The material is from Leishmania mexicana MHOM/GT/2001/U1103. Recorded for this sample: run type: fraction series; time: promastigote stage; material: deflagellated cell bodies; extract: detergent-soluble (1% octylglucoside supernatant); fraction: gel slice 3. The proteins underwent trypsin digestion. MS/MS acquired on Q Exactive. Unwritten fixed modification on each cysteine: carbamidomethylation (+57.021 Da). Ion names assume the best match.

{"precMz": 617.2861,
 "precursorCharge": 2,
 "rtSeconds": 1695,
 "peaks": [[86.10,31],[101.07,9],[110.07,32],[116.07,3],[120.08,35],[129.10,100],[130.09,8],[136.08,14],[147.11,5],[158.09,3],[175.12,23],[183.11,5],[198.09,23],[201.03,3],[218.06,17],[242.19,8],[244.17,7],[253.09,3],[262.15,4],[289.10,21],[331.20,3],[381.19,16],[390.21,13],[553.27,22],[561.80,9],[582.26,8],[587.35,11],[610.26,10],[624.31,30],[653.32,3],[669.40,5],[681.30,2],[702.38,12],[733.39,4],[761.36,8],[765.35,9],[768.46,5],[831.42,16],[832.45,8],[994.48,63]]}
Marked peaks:
m/z 101.07: Imm-Q
m/z 110.07: Imm-H
m/z 120.08: Imm-F
m/z 136.08: Imm-Y
m/z 158.09: y1-17
m/z 175.12: y1
m/z 183.11: a2
m/z 262.15: y2
m/z 381.19: y6^2+
m/z 390.21: y3
m/z 553.27: y4
m/z 582.26: a5
m/z 610.26: b5
m/z 624.31: y5
m/z 681.30: b6
m/z 761.36: y6
Peptide call: [-17.0265]-QVFDHAYQSR
Probability: 0.99
Modified residues: cyclisation to pyroglutamate on the N-terminus
Elemental formula: C55H76N16O17
Theoretical neutral mass: 1232.5574 Da
Error: +0.2 ppm
Share of listed intensity explained: 38%
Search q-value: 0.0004
Precursor neutral mass: 1232.558 Da